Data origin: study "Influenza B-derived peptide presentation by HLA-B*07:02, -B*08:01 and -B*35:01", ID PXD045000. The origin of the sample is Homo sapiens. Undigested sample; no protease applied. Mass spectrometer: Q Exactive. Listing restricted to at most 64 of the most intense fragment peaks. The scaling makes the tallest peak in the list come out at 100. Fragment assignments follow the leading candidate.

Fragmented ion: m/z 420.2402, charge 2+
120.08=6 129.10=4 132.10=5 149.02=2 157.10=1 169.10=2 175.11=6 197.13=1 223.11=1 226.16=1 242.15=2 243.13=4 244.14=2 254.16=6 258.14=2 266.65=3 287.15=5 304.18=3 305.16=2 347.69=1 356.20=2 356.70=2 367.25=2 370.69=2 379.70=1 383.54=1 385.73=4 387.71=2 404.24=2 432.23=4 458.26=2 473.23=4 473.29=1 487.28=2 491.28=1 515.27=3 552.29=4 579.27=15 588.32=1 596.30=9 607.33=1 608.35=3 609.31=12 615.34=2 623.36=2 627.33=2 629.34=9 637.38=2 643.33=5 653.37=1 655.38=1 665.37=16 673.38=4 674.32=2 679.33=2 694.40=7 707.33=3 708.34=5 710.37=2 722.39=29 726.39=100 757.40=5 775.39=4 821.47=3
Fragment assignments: y2-H2O at 157.10, y2 at 175.11, PR internal at 254.16, b3 at 367.25, y6 at 473.23, PRPSGG internal at 552.29, b6 at 608.35, y7 at 629.34, a7 at 637.38, b7 at 665.37, a8 at 694.40, b8 at 722.39, y8 at 726.39
Shortlist:
1. IPRPSGGGV	99%
Modifications: none; Theoretical neutral mass: 838.4661 Da; Explained intensity: 55%; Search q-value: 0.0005; Source protein: OTU domain-containing protein 7B (OTUD7B, Q6GQQ9); Residues whose order the peaks leave open: P4-G6